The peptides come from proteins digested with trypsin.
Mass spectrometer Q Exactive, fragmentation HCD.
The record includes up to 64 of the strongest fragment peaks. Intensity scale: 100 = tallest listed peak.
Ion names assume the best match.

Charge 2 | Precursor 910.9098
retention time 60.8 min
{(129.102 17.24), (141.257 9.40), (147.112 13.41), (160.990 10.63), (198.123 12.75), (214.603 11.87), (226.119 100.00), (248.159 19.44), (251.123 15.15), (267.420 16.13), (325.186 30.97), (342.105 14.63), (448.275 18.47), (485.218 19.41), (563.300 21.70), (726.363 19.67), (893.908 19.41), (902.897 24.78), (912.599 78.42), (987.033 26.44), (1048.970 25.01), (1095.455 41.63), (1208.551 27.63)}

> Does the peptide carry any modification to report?
Yes; carbamidomethylation on C4 and carbamidomethylation on C7.

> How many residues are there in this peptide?
15 residues in total.

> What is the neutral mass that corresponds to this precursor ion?
It is 1819.805 Da, since (m/z − 1.00728) × 2 gives that value.

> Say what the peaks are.
y1-H2O 129.102
y1 147.112
a2 198.123
b2 226.119
y2 248.159
b3 325.186
y4 448.275
b4 485.218
y5 563.300
b6 726.363
y9 1095.455
y10 1208.551

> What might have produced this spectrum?
1. PQVC(cam)QLC(cam)QEDDSLTK - 0.99

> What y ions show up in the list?
y1, y2, y4, y5, y9 and y10.